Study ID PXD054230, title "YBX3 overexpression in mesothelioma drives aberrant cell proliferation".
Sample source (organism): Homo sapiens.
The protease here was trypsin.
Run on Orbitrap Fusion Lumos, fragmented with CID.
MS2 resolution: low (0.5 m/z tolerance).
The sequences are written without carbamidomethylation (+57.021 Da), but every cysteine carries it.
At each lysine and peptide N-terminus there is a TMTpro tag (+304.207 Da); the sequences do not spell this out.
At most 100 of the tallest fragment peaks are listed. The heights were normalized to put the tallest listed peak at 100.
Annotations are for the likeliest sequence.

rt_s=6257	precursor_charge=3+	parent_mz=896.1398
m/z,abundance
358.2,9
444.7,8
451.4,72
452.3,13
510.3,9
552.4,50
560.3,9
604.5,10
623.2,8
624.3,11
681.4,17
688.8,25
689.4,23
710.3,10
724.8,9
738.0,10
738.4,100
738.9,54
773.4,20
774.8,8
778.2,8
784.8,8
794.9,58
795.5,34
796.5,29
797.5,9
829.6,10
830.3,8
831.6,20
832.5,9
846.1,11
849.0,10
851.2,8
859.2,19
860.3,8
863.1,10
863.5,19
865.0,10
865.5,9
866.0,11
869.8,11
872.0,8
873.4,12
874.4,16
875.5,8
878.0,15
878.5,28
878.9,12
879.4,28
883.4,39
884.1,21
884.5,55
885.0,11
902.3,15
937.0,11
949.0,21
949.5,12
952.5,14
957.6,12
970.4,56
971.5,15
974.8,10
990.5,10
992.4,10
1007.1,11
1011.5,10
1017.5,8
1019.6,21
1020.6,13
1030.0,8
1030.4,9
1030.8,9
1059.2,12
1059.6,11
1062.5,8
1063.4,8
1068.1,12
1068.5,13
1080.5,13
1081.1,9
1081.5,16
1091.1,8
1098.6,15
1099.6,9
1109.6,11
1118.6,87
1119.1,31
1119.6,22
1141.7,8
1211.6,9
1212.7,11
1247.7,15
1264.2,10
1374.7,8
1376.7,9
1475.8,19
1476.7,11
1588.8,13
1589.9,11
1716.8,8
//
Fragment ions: y(1) = 451.4, y(1) isotope = 452.3, y(2) = 552.4, b(3) = 604.5, b(9)^2+ = 624.3, y(3) = 681.4, b(10)^2+ = 688.8, b(11)^2+ = 738.4, y(11)^2+ = 784.8, b(12)^2+ = 794.9, y(4) = 796.5, y(4) isotope = 797.5, b(5) = 831.6, b(5) isotope = 832.5, b(13)^2+ = 859.2, y(5)-H2O = 865.5, y(5) = 883.4, b(15)-H2O^2+ = 937.0, y(6)-H2O = 952.5, y(6) = 970.4, y(6) isotope = 971.5, b(7) = 1019.6, b(7) isotope = 1020.6, b(17)-H2O^2+ = 1059.2, b(17)^2+ = 1068.5, y(7) = 1098.6, y(7) isotope = 1099.6, b(18)-H2O^2+ = 1109.6, b(8) or b(18)^2+ = 1118.6, y(8) = 1211.6, b(9) = 1247.7, b(10) = 1376.7, b(11) = 1475.8, b(11) isotope = 1476.7
First choice: N[+0.9840]ALNIGMVEEVLQSSDETK
Probability correct: 75%
Alternatives: NALN[+0.9840]IGMVEEVLQSSDETK [20%]
Measured neutral mass: 2685.398 Da